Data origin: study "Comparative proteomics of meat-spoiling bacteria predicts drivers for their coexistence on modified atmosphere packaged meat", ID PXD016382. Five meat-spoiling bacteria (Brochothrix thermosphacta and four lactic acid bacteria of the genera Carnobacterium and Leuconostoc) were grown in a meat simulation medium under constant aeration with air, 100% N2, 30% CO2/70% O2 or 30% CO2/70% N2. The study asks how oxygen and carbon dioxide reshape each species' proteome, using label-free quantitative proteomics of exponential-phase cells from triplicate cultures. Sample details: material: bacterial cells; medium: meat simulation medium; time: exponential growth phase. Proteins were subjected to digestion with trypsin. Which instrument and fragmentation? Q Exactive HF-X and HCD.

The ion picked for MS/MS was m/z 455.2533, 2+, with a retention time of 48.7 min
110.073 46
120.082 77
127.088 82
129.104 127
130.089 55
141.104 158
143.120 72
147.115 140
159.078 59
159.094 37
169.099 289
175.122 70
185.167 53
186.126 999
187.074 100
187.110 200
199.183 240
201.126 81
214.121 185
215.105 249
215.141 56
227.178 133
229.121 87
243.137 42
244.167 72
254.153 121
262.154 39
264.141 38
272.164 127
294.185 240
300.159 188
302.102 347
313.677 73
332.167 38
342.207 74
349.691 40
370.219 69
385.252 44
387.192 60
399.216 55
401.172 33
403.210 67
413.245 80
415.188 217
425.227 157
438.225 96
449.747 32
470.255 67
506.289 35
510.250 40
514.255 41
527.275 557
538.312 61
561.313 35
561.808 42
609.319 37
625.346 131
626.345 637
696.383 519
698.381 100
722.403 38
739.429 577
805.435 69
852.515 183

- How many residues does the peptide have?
  Peptide length = 8 residues.

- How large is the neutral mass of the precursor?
  From (m/z − 1.00728) × 2 we get 908.492 Da.

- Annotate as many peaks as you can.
  120.082 [immonium F]; 129.104 [y1-H2O+]; 130.089 [y1-NH3+]; 147.115 [y1+]; 186.126 [a2+]; 214.121 [b2+]; 254.153 [ASL-H2O internal]; 272.164 [ASL internal]; 294.185 [y2+]; 332.167 [SLM internal]; 425.227 [y3+]; 538.312 [y4+]; 625.346 [y5+]; 696.383 [y6+]

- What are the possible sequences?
    NVASLMFK (0.99)
Likely also present: VDADLIIVGAHSR, 3+, precursor 455.93. Ions: 175.122 [y1+]; 215.105 [b2+]; 262.154 [y2+]; 399.216 [y3+]; 401.172 [b4+]; 470.255 [y4+]; 514.255 [b5+]; 527.275 [y5+]; 626.345 [y6+]; 739.429 [y7+]; 852.515 [y8+]